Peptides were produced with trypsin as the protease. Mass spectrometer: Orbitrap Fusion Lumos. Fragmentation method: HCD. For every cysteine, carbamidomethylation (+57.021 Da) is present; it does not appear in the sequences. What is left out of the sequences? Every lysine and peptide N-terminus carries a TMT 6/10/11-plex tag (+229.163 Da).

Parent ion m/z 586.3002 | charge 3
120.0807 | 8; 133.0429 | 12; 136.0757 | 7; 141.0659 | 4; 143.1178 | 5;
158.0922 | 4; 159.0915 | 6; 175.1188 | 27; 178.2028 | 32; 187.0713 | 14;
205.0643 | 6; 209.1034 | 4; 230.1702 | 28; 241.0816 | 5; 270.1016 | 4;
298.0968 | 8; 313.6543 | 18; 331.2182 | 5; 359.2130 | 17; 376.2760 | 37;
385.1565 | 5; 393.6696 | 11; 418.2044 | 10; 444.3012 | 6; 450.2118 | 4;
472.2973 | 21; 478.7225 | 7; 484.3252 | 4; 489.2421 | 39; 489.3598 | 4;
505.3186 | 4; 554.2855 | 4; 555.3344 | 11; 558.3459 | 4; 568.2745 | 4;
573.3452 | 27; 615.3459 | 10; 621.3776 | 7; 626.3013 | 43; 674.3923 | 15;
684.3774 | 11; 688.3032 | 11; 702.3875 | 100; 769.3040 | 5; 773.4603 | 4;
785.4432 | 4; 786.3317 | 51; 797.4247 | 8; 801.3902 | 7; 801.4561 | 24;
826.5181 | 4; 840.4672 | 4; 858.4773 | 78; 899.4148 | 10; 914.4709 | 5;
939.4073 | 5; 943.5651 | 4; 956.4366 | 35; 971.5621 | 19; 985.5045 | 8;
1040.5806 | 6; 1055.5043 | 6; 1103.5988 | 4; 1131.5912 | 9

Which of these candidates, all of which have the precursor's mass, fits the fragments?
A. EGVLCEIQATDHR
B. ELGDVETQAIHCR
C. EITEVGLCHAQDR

C - EITEVGLCHAQDR. Compare the matched b and y ions: 2 for A, 3 for B and 20 for C.

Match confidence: 99%
Ion assignments:
133.0429	immonium C(cam)
158.0922	y1-NH3
175.1188	y1
209.1034	int(HA)
230.1702	intact tag
270.1016	int(CH-CO)
298.0968	int(CH)
313.6543	y5²⁺
331.2182	a1
359.2130	b1
385.1565	y6-NH3²⁺
393.6696	y6²⁺
418.2044	y3
444.3012	a2
450.2118	y7²⁺
472.2973	b2
478.7225	y8²⁺
489.2421	y4
555.3344	b3-H2O
573.3452	b3
626.3013	y5
674.3923	a4
684.3774	b4-H2O
702.3875	b4
769.3040	y6-NH3
773.4603	a5
786.3317	y6
801.4561	b5
840.4672	b6-H2O
858.4773	b6
899.4148	y7
939.4073	y8-NH3
943.5651	a7
956.4366	y8
971.5621	b7
1055.5043	y9
1103.5988	a8
1131.5912	b8